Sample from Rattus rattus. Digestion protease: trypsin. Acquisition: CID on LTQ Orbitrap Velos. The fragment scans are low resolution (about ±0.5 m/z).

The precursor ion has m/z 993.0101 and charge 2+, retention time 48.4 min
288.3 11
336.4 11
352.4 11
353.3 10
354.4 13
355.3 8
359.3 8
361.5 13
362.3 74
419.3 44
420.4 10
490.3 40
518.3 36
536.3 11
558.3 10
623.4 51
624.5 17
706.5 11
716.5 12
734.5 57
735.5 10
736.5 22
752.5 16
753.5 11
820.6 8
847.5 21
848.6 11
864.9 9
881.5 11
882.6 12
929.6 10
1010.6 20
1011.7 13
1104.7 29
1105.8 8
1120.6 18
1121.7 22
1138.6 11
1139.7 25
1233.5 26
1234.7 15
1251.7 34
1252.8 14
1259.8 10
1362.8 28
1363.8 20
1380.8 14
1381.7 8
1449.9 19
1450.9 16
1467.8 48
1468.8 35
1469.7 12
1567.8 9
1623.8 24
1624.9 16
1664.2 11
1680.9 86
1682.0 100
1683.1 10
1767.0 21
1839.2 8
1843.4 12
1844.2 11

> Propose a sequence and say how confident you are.
[iTRAQ8plex]-GGVSELQEEESFTLR, probability 99%

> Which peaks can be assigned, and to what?
y_2 at 288.3, b_1 at 362.3, b_2 at 419.3, b_2 iso1 at 420.4, a_3 at 490.3, b_3 at 518.3, y_4 at 536.3, y_5 at 623.4, y_5 iso1 at 624.5, a_5 at 706.5, b_5-H2O at 716.5, b_5 at 734.5, b_5 iso1 at 735.5, y_6 at 752.5, b_6 at 847.5, b_6 iso1 at 848.6, y_7 at 881.5, y_8 at 1010.6, y_8 iso1 at 1011.7, b_8 at 1104.7, b_8 iso1 at 1105.8, y_9-H2O at 1120.6, y_9 at 1138.6, y_10 at 1251.7, y_10 iso1 at 1252.8, b_10 at 1362.8, b_10 iso1 at 1363.8, y_11 at 1380.8, y_11 iso1 at 1381.7, b_11 at 1449.9, b_11 iso1 at 1450.9, y_12 at 1467.8, y_12 iso1 at 1468.8, y_14 at 1623.8, y_14 iso1 at 1624.9, b_13-NH3 at 1680.9, b_13-NH3 iso1 at 1682.0

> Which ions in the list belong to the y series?
y2, y4, y5, y6, y7, y8, y9, y10, y11, y12 and y14.